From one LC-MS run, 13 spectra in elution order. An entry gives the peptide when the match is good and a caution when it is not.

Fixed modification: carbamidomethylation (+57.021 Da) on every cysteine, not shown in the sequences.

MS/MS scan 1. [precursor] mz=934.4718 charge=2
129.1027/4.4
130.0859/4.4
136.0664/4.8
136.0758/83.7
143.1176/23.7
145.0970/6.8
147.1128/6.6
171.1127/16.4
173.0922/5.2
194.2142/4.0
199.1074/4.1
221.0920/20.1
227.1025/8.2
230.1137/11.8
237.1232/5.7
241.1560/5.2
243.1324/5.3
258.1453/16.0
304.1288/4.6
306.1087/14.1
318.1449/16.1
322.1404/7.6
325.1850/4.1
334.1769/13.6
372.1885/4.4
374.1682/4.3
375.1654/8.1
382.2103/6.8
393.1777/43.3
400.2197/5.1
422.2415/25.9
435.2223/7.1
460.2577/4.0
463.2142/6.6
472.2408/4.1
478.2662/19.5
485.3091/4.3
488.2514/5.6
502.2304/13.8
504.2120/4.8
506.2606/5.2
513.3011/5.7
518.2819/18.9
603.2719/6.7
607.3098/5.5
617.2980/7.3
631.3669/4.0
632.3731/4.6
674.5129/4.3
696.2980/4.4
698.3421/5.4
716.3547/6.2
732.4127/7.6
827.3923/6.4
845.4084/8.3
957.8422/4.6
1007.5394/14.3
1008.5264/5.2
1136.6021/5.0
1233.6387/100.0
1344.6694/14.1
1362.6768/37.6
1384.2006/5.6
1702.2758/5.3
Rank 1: ATYGIEPEFQTIEIEK (confidence 0.99)
Elemental formula: C85H130N18O29
Cleavages seen: 9 of 15
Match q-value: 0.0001
Annotated peaks:
mz,ion
129.10,y1-H2O
130.09,y1-NH3
136.08,Imm-Y
143.12,int. GI-CO
145.10,a2
147.11,y1
171.11,int. GI
173.09,b2
199.11,int. EP-CO
221.09,int. YG
227.10,int. EP
230.11,int. QT
243.13,int. IE
258.15,y2-H2O
304.13,int. TYG-H2O
318.14,b3-H2O
322.14,int. TYG
334.18,int. YGI
374.17,int. PEF
375.17,b4-H2O
393.18,b4
435.22,int. TYGI
472.24,int. QTIE
478.27,a5
488.25,b5-H2O
502.23,int. PEFQ
506.26,b5
518.28,y4
617.30,b6-H2O
631.37,y5
732.41,y6
1007.54,y8
1233.64,y10
1344.67,y11-H2O
1362.68,y11

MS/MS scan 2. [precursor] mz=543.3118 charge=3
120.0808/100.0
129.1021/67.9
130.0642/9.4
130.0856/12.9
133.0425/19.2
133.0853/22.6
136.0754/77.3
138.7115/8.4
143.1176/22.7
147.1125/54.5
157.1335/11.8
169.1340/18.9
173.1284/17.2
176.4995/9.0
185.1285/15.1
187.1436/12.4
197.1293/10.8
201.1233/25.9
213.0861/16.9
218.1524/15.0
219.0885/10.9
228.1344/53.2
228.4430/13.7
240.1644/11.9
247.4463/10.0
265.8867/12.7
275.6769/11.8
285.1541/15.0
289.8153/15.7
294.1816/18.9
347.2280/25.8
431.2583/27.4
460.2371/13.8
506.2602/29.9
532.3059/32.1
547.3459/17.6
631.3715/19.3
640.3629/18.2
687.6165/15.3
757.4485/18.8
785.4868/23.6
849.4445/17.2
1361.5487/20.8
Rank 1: LNIGLVGLGCVGSAVAK (confidence 0.90)
Elemental formula: C71H126N20O21S
Cleavages seen: 5 of 16
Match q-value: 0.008
Annotated peaks:
mz,ion
129.10,y1-H2O
130.09,y1-NH3
133.04,Imm-C(cam)
147.11,y1
201.12,y2-NH3
218.15,y2
228.13,b2
285.15,int. NIG
532.31,y6
631.37,y7

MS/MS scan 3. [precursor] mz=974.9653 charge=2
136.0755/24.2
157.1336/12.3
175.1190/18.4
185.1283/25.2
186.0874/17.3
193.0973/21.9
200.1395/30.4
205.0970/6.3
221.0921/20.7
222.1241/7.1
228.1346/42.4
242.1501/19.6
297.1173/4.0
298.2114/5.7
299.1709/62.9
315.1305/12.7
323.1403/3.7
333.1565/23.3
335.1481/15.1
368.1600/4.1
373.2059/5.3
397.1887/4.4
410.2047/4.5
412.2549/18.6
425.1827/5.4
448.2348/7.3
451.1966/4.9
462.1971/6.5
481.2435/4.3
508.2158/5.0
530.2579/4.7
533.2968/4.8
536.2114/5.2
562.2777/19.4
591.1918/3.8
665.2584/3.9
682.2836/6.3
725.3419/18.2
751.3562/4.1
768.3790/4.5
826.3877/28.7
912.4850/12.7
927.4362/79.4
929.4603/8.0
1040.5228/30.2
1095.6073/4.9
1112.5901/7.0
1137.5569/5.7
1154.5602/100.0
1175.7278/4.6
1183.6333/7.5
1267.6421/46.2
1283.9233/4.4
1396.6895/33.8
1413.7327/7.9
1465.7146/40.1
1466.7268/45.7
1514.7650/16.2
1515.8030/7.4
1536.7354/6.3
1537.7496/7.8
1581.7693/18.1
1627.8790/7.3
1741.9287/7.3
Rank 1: GYFGQEINLTTYNLCR (confidence 0.99)
Elemental formula: C86H129N23O27S
Cleavages seen: 14 of 15
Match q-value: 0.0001
Annotated peaks:
mz,ion
136.08,Imm-Y
175.12,y1
186.09,int. GQ
193.10,a2
200.14,int. IN-CO
205.10,int. FG
221.09,b2
228.13,int. IN
297.12,int. GQE-H2O
315.13,int. GQE
333.16,int. FGQ
335.15,y2
368.16,b3
397.19,a4
425.18,b4
448.23,y3
462.20,int. FGQE
536.21,b5-NH3
562.28,y4
665.26,b6-NH3
682.28,b6
725.34,y5
826.39,y6
927.44,y7
1040.52,y8
1154.56,y9
1267.64,y10
1396.69,y11
1581.77,y13

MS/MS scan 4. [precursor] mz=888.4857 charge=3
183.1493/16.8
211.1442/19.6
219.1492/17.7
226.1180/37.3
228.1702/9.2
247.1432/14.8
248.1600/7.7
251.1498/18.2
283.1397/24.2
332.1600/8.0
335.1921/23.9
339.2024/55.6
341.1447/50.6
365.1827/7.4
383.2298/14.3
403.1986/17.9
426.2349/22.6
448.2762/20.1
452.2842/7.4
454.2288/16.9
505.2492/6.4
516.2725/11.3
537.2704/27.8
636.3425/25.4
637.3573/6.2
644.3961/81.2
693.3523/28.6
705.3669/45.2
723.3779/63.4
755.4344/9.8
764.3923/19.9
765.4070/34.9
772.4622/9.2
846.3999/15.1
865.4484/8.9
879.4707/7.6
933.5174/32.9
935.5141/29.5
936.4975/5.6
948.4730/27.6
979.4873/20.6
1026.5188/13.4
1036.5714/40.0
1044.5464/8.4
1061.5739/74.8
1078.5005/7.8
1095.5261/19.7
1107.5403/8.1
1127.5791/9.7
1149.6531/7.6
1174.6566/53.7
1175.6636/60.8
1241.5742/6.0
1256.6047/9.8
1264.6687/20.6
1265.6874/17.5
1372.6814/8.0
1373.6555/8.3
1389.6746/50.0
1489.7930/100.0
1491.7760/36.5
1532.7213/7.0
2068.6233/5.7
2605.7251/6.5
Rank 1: LHGNTLSPLQIPQDLTYQPVLSTK (confidence 0.99)
Elemental formula: C120H195N31O37
Cleavages seen: 15 of 23
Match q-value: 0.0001
Annotated peaks:
mz,ion
183.15,int. PL-CO
211.14,int. PL
226.12,int. PQ
248.16,y2
251.15,b2
335.19,y3
339.20,int. PLQ
341.14,int. PQD
426.23,int. SPLQ
448.28,y4
452.28,int. PLQI
454.23,int. IPQD
505.25,b5-H2O
636.34,b6
644.40,y6
705.37,b7-H2O
723.38,b7
755.43,y7-NH3
772.46,y7
933.52,b9
935.51,y8
1036.57,y9
1044.55,b10-NH3
1061.57,b10
1149.65,y10
1174.66,b11
1175.66,b11 isotope
1264.67,y11
1489.79,y13

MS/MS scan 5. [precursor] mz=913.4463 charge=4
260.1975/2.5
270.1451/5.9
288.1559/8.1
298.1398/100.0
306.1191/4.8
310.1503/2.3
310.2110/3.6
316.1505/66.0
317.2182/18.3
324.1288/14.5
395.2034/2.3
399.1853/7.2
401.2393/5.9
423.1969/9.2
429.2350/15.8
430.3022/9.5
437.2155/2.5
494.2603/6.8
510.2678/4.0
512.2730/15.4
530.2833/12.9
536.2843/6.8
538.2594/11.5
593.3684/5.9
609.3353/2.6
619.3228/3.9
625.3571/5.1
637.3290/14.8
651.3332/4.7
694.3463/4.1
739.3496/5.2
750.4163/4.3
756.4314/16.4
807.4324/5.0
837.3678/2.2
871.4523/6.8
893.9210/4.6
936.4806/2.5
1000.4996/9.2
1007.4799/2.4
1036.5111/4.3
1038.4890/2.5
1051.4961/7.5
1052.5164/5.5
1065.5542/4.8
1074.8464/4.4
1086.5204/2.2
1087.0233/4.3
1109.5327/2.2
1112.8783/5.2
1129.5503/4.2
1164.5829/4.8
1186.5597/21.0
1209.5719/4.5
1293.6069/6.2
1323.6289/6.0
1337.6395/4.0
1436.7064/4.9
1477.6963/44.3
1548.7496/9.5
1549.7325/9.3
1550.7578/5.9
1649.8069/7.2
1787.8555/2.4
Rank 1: DSLITLGEHVGLEDGTGAVHTAPGHGEEDYYLGLK (confidence 0.99)
Elemental formula: C160H244N42O56
Cleavages seen: 20 of 34
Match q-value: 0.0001
Annotated peaks:
mz,ion
260.20,y2
270.15,int. TAP
288.16,a3
298.14,b3-H2O
306.12,int. GEH-H2O
310.15,int. HTA
316.15,b3
317.22,y3
324.13,int. GEH
401.24,a4
423.20,int. GEHV
429.24,b4
430.30,y4
437.22,int. LGEH
512.27,b5-H2O
530.28,b5
593.37,y5
609.34,b12-H2O²⁺
625.36,b6-H2O
739.35,y13²⁺
756.43,y6
871.45,y7
893.92,y16²⁺
1000.50,y8
1007.48,y19²⁺
1065.55,b10
1074.85,y31³⁺
1086.52,y21²⁺
1087.02,y21²⁺ isotope
1129.55,y9
1164.58,b24²⁺
1186.56,y10
1293.61,y25²⁺
1323.63,y11
1477.70,y13
1548.75,y14
1649.81,y15

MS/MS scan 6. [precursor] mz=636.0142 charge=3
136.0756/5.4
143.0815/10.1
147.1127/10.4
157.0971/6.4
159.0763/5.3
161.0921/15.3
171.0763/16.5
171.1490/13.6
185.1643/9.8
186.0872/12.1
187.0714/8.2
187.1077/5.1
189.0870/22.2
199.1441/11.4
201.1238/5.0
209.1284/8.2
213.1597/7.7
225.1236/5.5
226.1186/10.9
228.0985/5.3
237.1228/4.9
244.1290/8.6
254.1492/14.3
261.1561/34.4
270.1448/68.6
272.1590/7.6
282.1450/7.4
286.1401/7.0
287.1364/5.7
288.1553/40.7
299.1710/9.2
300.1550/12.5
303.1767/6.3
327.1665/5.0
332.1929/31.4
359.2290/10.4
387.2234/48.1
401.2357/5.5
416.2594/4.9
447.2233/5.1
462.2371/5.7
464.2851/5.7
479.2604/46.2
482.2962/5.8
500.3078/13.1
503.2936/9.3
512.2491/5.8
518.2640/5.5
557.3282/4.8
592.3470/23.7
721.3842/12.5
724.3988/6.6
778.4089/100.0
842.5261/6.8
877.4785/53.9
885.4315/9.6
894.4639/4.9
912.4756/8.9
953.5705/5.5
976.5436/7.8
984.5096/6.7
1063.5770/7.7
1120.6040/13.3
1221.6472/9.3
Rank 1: STVVIGQTGSVVGEIFANK (confidence 0.99)
Elemental formula: C84H140N22O28
Cleavages seen: 17 of 18
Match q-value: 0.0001
Annotated peaks:
mz,ion
147.11,y1
157.10,int. VG
159.08,int. TG
161.09,a2
171.08,b2-H2O
171.15,int. VV-CO
185.16,int. VI-CO
186.09,int. GQ
187.07,int. GE
187.11,int. SV
189.09,b2
199.14,int. VV
201.12,int. TV
213.16,int. VI
244.13,y2-NH3
261.16,y2
270.14,b3-H2O
282.15,int. GEI-H2O
286.14,int. VGE
287.14,int. GQT
288.16,b3
299.17,int. IGQ
300.16,int. GEI
332.19,y3
359.23,a4
387.22,b4
447.22,int. GEIF
462.24,y4-NH3
479.26,y4
482.30,b5-H2O
500.31,b5
557.33,b6
592.35,y5
721.38,y6
778.41,y7
877.48,y8
912.48,b10-H2O
976.54,y9
1063.58,y10
1120.60,y11
1221.65,y12

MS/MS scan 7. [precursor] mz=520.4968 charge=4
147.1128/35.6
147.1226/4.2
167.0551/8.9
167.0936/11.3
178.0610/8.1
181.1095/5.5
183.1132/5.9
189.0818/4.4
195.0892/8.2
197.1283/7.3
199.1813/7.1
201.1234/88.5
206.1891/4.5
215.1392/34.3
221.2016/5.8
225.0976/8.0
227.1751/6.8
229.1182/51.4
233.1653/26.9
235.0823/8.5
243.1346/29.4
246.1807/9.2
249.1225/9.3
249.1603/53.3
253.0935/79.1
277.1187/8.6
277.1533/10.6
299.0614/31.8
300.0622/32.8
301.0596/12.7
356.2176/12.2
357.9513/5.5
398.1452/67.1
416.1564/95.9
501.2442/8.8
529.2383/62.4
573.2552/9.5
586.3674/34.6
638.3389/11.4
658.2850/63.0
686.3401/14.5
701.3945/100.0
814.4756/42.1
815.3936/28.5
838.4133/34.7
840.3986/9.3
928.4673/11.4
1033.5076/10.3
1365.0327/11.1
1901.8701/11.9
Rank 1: HDYLELFEGHAEFNMVK (confidence 0.99)
Elemental formula: C95H135N23O28S
Cleavages seen: 8 of 16
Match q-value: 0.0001
Annotated peaks:
mz,ion
147.11,y1
225.10,a2
235.08,b2-H2O
246.18,y2
253.09,b2
356.22,int. LEL
398.15,b3-H2O
416.16,b3
501.24,a4
529.24,b4
638.34,y5
658.29,b5
838.41,y7

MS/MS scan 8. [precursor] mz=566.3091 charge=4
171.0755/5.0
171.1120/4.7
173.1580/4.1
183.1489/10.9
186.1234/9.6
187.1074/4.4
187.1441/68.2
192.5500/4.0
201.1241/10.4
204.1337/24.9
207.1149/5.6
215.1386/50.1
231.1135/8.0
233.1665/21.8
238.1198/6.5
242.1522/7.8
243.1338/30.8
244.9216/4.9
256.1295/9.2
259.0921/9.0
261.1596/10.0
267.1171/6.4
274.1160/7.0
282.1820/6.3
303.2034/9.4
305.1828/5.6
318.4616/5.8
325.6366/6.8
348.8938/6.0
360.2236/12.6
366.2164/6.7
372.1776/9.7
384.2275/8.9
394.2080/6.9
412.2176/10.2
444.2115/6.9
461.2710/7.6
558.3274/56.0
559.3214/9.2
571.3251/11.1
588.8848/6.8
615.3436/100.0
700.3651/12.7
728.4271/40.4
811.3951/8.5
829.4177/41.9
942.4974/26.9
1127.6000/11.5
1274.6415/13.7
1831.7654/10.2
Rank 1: AGLSDSNKPIGSFLFLGPTGVGK (confidence 0.90)
Elemental formula: C103H164N26O31
Cleavages seen: 10 of 22
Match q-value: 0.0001
Annotated peaks:
mz,ion
186.12,y2-H2O
187.11,y2-NH3
204.13,y2
238.12,int. GPT-H2O
242.15,b3
256.13,int. GPT
303.20,y3
360.22,y4
412.22,int. PTGVG
444.21,b5
461.27,y5
558.33,y6
559.32,y11-H2O²⁺
615.34,y7
728.43,y8
1274.64,b13

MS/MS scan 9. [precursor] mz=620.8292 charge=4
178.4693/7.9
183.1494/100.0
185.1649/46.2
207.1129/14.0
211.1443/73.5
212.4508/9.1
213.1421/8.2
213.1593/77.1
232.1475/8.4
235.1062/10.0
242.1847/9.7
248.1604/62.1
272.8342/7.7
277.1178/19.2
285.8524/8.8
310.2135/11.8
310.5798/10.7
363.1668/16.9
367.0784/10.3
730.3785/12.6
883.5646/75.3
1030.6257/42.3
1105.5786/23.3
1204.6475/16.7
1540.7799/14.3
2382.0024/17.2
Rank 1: AYQISQFEVPIVSDGKLEIDTK (confidence 0.60)
Annotated peaks:
mz,ion
207.11,a2
235.11,b2
248.16,y2
310.21,int. VPI
363.17,b3
1105.58,y10
1204.65,y11

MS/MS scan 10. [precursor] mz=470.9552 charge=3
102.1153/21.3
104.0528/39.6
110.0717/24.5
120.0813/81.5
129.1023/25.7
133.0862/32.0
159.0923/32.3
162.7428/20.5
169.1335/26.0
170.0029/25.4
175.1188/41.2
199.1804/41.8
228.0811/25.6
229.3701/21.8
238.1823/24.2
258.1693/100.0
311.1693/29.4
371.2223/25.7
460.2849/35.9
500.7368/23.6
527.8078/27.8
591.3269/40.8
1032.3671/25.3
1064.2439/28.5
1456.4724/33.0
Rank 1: ILPVNVALMVSVR (confidence 0.90)
Elemental formula: C64H115N17O16S
Cleavages seen: 3 of 12
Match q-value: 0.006
Annotated peaks:
mz,ion
104.05,Imm-M
175.12,y1
199.18,a2
311.17,int. PVN
460.28,y4
591.33,y5

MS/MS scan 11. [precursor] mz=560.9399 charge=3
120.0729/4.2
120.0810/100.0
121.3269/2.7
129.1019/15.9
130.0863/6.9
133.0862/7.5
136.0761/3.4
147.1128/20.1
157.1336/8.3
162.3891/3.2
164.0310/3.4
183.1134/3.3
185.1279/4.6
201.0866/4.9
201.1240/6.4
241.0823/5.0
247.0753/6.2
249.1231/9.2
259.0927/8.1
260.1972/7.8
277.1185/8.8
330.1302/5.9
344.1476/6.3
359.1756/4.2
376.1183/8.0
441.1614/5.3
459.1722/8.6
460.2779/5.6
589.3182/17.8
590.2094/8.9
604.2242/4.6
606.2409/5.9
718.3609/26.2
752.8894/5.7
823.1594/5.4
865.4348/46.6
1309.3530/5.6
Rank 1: MDEVDLIFEEEAIK (confidence 0.99)
Elemental formula: C74H117N15O27S
Cleavages seen: 9 of 13
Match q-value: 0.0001
Annotated peaks:
mz,ion
120.08,Imm-F
129.10,y1-H2O
130.09,y1-NH3
147.11,y1
157.13,int. AI-CO
185.13,int. AI
201.09,int. EA
241.08,int. EE-H2O
247.08,b2
249.12,int. FE-CO
259.09,int. EE
260.20,y2
277.12,int. FE
330.13,int. EEA
344.15,int. DEV
376.12,b3
459.17,int. DEVD
460.28,y4
589.32,y5
590.21,b5
718.36,y6
865.43,y7

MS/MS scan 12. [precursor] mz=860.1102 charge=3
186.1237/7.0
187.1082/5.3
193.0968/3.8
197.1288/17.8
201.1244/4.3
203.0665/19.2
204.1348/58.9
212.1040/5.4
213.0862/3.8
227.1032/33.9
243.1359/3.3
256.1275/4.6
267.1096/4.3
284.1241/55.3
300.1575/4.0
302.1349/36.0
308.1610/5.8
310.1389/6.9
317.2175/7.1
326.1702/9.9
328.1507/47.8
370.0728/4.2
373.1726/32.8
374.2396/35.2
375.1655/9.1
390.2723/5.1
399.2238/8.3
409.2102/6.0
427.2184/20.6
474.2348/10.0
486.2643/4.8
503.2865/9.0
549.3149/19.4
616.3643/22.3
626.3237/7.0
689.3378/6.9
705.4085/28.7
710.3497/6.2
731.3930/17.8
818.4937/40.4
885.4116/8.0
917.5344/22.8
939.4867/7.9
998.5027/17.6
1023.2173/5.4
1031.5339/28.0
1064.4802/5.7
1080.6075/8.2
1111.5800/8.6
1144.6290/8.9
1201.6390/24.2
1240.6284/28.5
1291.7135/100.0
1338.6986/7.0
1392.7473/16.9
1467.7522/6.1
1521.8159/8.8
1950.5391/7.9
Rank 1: DSVALDHFLIEHGINSVDIEGIGK (confidence 0.99)
Elemental formula: C114H180N30O38
Cleavages seen: 17 of 23
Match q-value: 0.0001
Annotated peaks:
mz,ion
186.12,y2-H2O
187.11,y2-NH3
203.07,b2
204.13,y2
243.14,y5-H2O²⁺
267.11,int. EH
284.12,b3-H2O
300.16,int. ALD
302.13,b3
317.22,y3
373.17,b4
374.24,y4
399.22,int. VALD
486.26,b5
503.29,y5
616.36,y6
689.34,b12²⁺
731.39,y7
885.41,b8
998.50,b9
1031.53,y10
1111.58,b10
1144.63,y11
1201.64,y12
1240.63,b11
1338.70,y13
1467.75,y14
Likely co-fragmented peptide: VPETPNYVLGVFNLR, charge 2, m/z 859.47; its peaks: b2 197.13, b3 326.17, b4 427.22, y4 549.31, y6 705.41, y7 818.49, y11 1291.71, y13 1521.82

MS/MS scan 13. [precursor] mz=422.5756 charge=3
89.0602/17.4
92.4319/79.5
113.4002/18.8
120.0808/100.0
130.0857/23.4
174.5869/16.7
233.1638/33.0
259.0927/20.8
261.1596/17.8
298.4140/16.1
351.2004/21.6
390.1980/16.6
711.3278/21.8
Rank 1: FIEELLGIGFK (confidence 0.90)
Elemental formula: C62H96N12O16
Cleavages seen: 3 of 10
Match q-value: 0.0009
Annotated peaks:
mz,ion
120.08,Imm-F
130.09,y1-NH3
233.16,a2
259.09,int. EE
261.16,b2
351.20,y3
390.20,b3

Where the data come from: Experimental condition: organism: Helicobacter pylori. Cleaved with trypsin.